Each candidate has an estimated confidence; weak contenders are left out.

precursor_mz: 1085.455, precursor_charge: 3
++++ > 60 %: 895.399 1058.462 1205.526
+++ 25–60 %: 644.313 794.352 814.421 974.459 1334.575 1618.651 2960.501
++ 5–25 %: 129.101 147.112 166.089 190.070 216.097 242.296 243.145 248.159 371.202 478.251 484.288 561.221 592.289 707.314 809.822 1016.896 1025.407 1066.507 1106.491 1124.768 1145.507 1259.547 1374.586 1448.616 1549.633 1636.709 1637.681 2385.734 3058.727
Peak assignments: 129.101 is y1-H2O; 147.112 is y1; 216.097 is int. TN; 243.145 is b2; 248.159 is y2; 371.202 is b3; 478.251 is y4; 484.288 is b4; 592.289 is y5; 644.313 is b5; 707.314 is y6; 794.352 is y7; 809.822 is b14(2+); 814.421 is b7; 895.399 is y8; 974.459 is b8; 1016.896 is b18-NH3(2+); 1025.407 is b18(2+); 1058.462 is y9; 1145.507 is b10; 1205.526 is y10; 1259.547 is b11; 1334.575 is y11; 1374.586 is b12; 1448.616 is y12; 1618.651 is b14; 1636.709 is y14
Peptide: KNQLC(cam)GLC(cam)GNNDDESTNEFYTSDNTETK
Posterior probability: 99%
Formula: C130H200N38O56S2
Calculated monoisotopic mass: 3253.3412 Da
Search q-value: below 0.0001
Protein match: Vitellogenin-1 (vit-1, P55155)
Protein's organism: Caenorhabditis elegans
Measured neutral mass: 3253.343 Da
Residues whose order the peaks leave open: K1-N2, G6-L7, G9-N10, D13-E14, S15-T16, T25-E26

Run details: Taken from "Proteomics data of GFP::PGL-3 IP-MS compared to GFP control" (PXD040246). The biological source of the sample is Caenorhabditis elegans. Recorded for this sample: material: embryos; treatment: heat stress (26 °C); extract: GFP-Trap immunoprecipitation. The protease used was trypsin. Instrument used: Orbitrap Exploris 480. Fragmentation used: HCD.